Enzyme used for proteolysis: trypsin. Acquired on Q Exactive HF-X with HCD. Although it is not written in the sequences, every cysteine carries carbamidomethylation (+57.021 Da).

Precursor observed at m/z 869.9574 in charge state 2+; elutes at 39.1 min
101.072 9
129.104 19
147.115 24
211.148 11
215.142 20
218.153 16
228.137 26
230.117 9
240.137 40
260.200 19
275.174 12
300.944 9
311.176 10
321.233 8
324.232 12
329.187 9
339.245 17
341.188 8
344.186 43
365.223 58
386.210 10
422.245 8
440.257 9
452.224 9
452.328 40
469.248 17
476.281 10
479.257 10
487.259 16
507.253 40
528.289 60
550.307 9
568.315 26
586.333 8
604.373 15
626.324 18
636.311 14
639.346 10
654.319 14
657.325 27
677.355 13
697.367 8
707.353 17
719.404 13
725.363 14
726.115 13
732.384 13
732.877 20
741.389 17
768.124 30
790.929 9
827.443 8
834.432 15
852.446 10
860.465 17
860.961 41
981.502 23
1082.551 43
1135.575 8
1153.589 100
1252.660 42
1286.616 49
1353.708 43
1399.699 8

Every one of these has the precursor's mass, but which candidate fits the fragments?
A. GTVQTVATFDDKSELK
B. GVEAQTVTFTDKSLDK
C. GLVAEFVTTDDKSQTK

GTVQTVATFDDKSELK, listed as A. Totals of matched b and y ions: 14 for A, 2 for B and 1 for C.

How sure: very high
Assignments: 101.07 immonium Q; 129.10 y(1)-H2O; 147.12 y(1); 240.14 b(3)-H2O; 260.20 y(2); 311.18 int(TVQ-H2O); 329.19 int(TVQ); 386.21 b(4); 469.25 b(5)-H2O; 476.28 y(4); 487.26 b(5); 568.32 b(6)-H2O; 586.33 b(6); 604.37 y(5); 677.36 y(12) 2+; 719.40 y(6); 732.38 y(13)-H2O 2+; 732.88 y(13)-NH3 2+; 741.39 y(13) 2+; 790.93 y(14) 2+; 834.43 y(7); 860.96 p-H2O 2+; 981.50 y(8); 1082.55 y(9); 1135.58 y(10)-H2O; 1153.59 y(10); 1252.66 y(11); 1353.71 y(12)
Likely co-fragmented peptide: KPILPSEAELEQNNR (2+), giving 339.25 b(3); 452.33 b(4); 1286.62 y(11); 1399.70 y(12)